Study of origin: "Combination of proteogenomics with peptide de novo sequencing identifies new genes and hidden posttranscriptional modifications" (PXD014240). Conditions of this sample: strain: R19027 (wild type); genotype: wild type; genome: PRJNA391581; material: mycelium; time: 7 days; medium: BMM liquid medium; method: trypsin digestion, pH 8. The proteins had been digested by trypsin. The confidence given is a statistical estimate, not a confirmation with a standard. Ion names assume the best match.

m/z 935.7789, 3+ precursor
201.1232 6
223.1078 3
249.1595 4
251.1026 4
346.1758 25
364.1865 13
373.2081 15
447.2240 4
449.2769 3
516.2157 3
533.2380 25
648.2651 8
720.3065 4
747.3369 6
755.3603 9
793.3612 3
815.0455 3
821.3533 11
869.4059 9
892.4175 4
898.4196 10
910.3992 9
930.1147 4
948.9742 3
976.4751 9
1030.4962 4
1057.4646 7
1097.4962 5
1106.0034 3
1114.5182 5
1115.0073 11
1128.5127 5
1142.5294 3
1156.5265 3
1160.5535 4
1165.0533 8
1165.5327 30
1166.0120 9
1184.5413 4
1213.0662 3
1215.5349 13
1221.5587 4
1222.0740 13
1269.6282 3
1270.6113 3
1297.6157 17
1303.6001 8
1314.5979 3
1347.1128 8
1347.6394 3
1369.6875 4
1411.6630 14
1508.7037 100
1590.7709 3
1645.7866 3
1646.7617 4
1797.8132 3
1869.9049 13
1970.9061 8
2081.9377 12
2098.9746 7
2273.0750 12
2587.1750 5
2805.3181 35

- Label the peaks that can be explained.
  - y3, 373.2081
- y4, 533.2380
- y5, 648.2651
- y6, 747.3369
- y7, 910.3992
- y8, 1057.4646
- y9, 1128.5127
- y10, 1215.5349
- y11, 1314.5979
- y12, 1411.6630
- y13, 1508.7037
- y14, 1645.7866
- y17, 1970.9061
- y18, 2098.9746
- y19++, 1114.5182
- y20++, 1165.0533
- y21++, 1221.5587
- b2, 201.1232
- b3, 364.1865
- b10, 1160.5535
- b11, 1297.6157
- b14, 1590.7709
- b20, 2273.0750
- y4-NH3, 516.2157
- y18-NH3, 2081.9377
- y19-NH3++, 1106.0034
- y20-NH3++, 1156.5265
- y21-NH3++, 1213.0662
- y22-H2O, 2587.1750
- b3-H2O, 346.1758
- b10-H2O, 1142.5294
- a11, 1269.6282
- precursor-NH3+++, 930.1147
- precursor, 2805.3181
- int. SY-CO, 223.1078
- int. SY, 251.1026

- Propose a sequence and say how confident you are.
  ISYLTEQTSHHPPVSAFYVDC[+57.0215]PEK (99%)

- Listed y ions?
  y3, y4, y5, y6, y7, y8, y9, y10, y11, y12, y13, y14, y17, y18, y19, y20 and y21.

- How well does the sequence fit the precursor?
  The expected m/z is 935.7778, making the error +1.2 ppm.

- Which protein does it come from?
  Oxysterol-binding protein (SMACR_06422, A0A8S8ZH84), residues 178 to 201.